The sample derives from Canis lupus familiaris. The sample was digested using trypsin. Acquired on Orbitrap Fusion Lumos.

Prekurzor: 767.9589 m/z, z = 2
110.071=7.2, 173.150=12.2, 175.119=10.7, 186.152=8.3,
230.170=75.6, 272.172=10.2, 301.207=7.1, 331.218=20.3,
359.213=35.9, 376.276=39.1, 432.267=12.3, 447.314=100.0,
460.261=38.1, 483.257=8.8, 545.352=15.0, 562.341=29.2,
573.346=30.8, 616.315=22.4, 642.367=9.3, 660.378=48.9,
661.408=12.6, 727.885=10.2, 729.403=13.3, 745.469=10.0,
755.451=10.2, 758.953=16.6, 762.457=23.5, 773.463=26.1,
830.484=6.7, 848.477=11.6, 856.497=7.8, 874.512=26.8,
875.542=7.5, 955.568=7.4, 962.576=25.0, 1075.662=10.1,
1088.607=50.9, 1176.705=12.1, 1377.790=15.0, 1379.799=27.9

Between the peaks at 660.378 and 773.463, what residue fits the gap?
Difference 113.085, in line with leucine or isoleucine (L/I) (residue mass 113.084).

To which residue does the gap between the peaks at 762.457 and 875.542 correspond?
The gap amounts to 113.085; the matching residue is leucine or isoleucine (L/I) at residue mass 113.084.

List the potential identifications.
1) (tmt)-ETLSLTVDAK(tmt), probability 99%

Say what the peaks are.
230.170 is tag ion | 331.218 is a1+ | 359.213 is b1+ | 376.276 is y1+ | 432.267 is a2+ | 447.314 is y2+ | 460.261 is b2+ | 545.352 is a3+ | 562.341 is y3+ | 573.346 is b3+ | 642.367 is b4-H2O+ | 660.378 is b4+ | 661.408 is y4+ | 745.469 is a5+ | 755.451 is b5-H2O+ | 758.953 is prec-H2O++ | 762.457 is y5+ | 773.463 is b5+ | 856.497 is b6-H2O+ | 874.512 is b6+ | 875.542 is y6+ | 955.568 is b7-H2O+ | 962.576 is y7+ | 1075.662 is y8+ | 1088.607 is b8+ | 1176.705 is y9+

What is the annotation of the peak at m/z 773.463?
The identity of the m/z 773.463 peak is b5+: the first 5 residues (ETLSL), charge 1+.

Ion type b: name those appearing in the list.
b1, b2, b3, b4, b5, b6 and b8.

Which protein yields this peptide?
Protein phosphatase 6 regulatory subunit 3 (PPP6R3, A0A8I3RVH6), residues 800 to 809.

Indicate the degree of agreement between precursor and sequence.
Theory gives m/z 767.9583; the error is then +0.8 ppm.